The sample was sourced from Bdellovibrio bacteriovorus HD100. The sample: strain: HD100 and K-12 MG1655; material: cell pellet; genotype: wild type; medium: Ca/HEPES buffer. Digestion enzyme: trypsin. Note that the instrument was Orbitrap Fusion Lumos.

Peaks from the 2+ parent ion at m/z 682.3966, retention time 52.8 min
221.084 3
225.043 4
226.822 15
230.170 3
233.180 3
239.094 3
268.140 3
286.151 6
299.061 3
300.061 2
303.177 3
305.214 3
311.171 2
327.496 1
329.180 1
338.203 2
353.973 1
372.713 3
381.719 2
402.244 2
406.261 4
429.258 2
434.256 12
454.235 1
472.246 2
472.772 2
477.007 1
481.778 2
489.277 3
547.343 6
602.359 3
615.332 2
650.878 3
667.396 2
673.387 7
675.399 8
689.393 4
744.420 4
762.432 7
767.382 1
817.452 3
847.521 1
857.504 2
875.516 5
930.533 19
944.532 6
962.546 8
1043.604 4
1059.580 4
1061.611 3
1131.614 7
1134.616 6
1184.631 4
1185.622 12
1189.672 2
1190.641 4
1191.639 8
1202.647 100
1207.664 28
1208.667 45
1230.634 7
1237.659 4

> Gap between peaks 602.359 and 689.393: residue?
The separation is 87.034, consistent with serine (S) at residue mass 87.032.

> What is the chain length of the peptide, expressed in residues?
Number of residues: 9.

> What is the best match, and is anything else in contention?
[TMTpro]-ELQSLSVQR (prob. 99%)

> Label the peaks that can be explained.
286.151 (y2-NH3), 303.177 (y2), 305.214 (whole tag), 311.171 (LQS-H2O internal), 329.180 (LQS internal), 402.244 (y3), 406.261 (a1), 434.256 (b1), 472.246 (y4-NH3), 489.277 (y4), 547.343 (b2), 602.359 (y5), 673.387 (parent-H2O++), 675.399 (b3), 689.393 (y6), 744.420 (b4-H2O), 762.432 (b4), 817.452 (y7), 847.521 (a5), 857.504 (b5-H2O), 875.516 (b5), 930.533 (y8), 944.532 (b6-H2O), 962.546 (b6), 1043.604 (b7-H2O), 1061.611 (b7), 1189.672 (b8)